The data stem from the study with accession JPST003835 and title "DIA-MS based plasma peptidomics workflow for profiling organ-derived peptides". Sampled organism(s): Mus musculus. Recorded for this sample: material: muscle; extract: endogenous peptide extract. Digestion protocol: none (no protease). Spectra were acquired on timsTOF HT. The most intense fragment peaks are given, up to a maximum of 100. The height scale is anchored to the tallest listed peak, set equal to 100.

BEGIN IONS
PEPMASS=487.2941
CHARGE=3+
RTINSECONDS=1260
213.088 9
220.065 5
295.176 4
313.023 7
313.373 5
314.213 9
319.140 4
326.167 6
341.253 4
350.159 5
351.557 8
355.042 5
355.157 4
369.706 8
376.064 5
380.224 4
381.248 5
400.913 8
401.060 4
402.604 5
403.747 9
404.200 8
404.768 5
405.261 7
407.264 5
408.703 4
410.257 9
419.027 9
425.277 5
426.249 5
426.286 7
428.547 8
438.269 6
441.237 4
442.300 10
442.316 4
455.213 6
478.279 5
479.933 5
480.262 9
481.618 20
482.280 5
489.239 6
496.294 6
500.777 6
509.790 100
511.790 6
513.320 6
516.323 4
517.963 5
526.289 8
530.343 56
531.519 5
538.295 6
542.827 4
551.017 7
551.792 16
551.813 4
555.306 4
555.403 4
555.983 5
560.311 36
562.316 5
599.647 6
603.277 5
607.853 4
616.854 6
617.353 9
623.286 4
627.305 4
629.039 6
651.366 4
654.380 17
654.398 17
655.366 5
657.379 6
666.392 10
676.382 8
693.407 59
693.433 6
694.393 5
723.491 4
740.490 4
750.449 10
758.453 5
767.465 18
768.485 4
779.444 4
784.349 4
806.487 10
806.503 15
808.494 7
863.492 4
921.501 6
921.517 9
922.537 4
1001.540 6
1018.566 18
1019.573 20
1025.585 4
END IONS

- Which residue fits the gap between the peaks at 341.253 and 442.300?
  They sit 101.047 apart, and that matches threonine (T) (residue mass 101.048).

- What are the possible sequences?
  * KVLTPDLYNKLR, high, 99%

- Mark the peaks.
  internal PD (213.088) | b3 (341.253) | y6^2 (403.747) | b4-17 (425.277) | b4 (442.300) | parent-17^3 (481.618) | y8-18^2 (500.777) | y8^2 (509.790) | y4-17 (513.320) | y4 (530.343) | y9-17^2 (551.792) | y9^2 (560.311) | internal PDLYN (603.277) | y10-18^2 (607.853) | y10^2 (616.854) | y10^2 isotope (617.353) | b6 (654.380) | y11-18^2 (657.379) | y11^2 (666.392) | y5-17 (676.382) | y5 (693.407) | b7-17 (750.449) | b7 (767.465) | y6 (806.487) | y7 (921.517) | y8-17 (1001.540) | y8 (1018.566) | y8 isotope (1019.573)

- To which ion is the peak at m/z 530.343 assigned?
  The peak at m/z 530.343 is y4: the last 4 residues (NKLR), charge 1+.

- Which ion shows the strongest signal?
  m/z 509.790 is labelled y8^2, which refers to the last 8 residues (PDLYNKLR), charge 2+.